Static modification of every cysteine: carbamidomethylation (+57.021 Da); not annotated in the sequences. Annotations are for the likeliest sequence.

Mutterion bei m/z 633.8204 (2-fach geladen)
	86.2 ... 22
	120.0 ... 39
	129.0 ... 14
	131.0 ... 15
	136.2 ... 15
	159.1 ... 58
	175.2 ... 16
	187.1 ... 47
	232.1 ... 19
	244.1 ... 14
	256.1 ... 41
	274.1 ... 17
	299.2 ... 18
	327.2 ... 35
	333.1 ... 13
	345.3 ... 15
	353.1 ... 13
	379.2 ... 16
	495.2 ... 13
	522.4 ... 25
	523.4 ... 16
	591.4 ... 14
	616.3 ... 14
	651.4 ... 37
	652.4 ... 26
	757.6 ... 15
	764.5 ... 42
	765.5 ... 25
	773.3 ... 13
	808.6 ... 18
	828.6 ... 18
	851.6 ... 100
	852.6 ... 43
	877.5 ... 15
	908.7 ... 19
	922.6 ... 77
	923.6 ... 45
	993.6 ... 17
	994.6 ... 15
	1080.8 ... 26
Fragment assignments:
175.2	y(1) +R
522.4	y(4) +SLF
651.4	y(5) +E
764.5	y(6) +L
851.6	y(7) +S
922.6	y(8) +A
993.6	y(9) +A
1080.8	y(10) +S
187.1	b(2) +GE
274.1	b(3) +S
345.3	b(4) +A
616.3	b(7) +ASL
256.1	b(3)-H2O
327.2	b(4)-H2O
159.1	a(2)
86.2	L/I immonium
120.0	F immonium
765.5	y(6) M+1
852.6	y(7) M+1
923.6	y(8) M+1
Putative IDs:
* GESAASLESLFR 0.99
Formula: C54H87N15O20; Calculated monoisotopic mass: 1265.6252 Da; Mass error: +0.8 ppm; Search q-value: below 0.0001; From protein: Cyclic nucleotide-binding domain-containing protein (TGME49_295850, A0A125YQM1); Residues: 288-299; Measured neutral mass: 1265.626 Da; Residues the ladder does not order: G1-E2, S9-F11

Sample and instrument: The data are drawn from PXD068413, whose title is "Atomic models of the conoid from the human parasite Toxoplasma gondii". The biological source of the sample is Toxoplasma gondii. Proteolysis was carried out with trypsin. The mass spectrometer used for acquisition was Orbitrap Eclipse. Expect fragment mass errors of up to 0.5 m/z.